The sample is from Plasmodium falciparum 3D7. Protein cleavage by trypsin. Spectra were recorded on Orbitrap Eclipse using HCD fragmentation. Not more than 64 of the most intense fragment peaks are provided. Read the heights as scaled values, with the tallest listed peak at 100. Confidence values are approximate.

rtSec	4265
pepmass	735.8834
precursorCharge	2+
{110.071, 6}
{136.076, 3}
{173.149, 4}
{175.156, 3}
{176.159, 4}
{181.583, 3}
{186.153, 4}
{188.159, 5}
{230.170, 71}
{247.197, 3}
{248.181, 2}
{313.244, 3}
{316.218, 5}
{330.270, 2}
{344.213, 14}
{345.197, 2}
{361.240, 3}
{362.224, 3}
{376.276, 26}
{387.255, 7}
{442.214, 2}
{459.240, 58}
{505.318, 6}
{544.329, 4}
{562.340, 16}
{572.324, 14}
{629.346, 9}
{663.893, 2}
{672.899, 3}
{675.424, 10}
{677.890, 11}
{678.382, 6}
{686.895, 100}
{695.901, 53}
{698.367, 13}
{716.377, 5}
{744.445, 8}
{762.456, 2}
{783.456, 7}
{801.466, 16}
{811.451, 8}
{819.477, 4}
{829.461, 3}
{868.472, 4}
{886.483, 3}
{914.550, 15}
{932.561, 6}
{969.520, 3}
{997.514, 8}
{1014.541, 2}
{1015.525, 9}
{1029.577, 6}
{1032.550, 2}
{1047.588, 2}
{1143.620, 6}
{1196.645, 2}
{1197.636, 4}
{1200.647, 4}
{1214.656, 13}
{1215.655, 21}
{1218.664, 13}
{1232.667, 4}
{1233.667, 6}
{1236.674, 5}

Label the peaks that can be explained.
cleaved tag	230.170
a1	316.218
b1	344.213
y1	376.276
b2-NH3	442.214
b2	459.240
y2	505.318
a3	544.329
y3	562.340
b3	572.324
b4	629.346
y4	675.424
precursor-H3PO4++	686.895
b5-H3PO4	698.367
y5-H3PO4	744.445
y6-H3PO4	801.466
b6-H3PO4	811.451
b7-H3PO4	868.472
y7-H3PO4	914.550
b8-H3PO4	997.514
y8-H3PO4	1029.577

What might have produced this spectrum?
* [+229.1629]-NDLGS[+79.9663]LGEK[+229.1629] (99%)

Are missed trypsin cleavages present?
It has none.

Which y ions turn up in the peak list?
y1, y2, y3 and y4.